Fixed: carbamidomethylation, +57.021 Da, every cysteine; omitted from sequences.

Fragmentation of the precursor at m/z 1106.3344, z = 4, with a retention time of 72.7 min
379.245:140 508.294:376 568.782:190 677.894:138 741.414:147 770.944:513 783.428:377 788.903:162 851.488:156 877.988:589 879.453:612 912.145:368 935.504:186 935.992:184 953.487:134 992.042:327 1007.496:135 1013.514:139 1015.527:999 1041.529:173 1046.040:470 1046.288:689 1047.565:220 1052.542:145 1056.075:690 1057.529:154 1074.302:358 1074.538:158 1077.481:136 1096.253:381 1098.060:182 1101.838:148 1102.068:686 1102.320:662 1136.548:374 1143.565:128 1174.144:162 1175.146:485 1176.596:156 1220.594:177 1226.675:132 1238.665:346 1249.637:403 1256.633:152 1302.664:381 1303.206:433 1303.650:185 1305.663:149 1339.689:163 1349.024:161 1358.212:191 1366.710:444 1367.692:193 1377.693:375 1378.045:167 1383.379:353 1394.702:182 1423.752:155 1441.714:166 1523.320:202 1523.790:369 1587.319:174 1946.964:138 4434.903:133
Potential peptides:
- KLHEEEIQELQAQIQEQ[Deamidated]HVQIDVDVSKPDLTAALRDVR (45%)
- KLHEEEIQELQAQIQEQHVQIDVDVSKPDLTAALRDVR via the M+1 peak (35%)
- KLHEEEIQELQAQIQ[Deamidated]EQHVQIDVDVSKPDLTAALRDVR (10%)
Protein: Vimentin (VIM, P08670) | Measured neutral mass: 4421.308 Da
Peak labels (best match): 379.25 [b3], 508.29 [b4], 568.78 [b9^2], 677.89 [y12^2], 770.94 [y14^2], 788.90 [b13^2], 877.99 [y16^2], 879.45 [b7], 935.50 [y17^2], 992.04 [y18^2], 1007.50 [b8], 1047.57 [y19-17^2], 1056.08 [y19^2], 1074.30 [y37^4], 1096.25 [y29^3], 1098.06 [b18-18^2], 1101.84 [prec-18^4], 1102.07 [prec-17^4], 1102.32 [prec-17^4 13C], 1136.55 [b9], 1174.14 [y21^2], 1220.59 [b20^2], 1226.68 [y11], 1238.67 [y22^2], 1249.64 [b10], 1303.21 [y23^2], 1305.66 [y34^3], 1358.21 [y24-18^2], 1377.69 [b11], 1423.75 [y25^2], 1441.71 [b24^2], 1523.32 [y27^2], 1587.32 [y28^2], 1946.96 [b16]

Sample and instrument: The sample was obtained from Homo sapiens. Conditions of this sample: clinical group: rheumatoid arthritis; material: CD14+ monocytes; method: LC-MS/MS Q Exactive. Protein cleavage by trypsin. The data were collected using HCD fragmentation.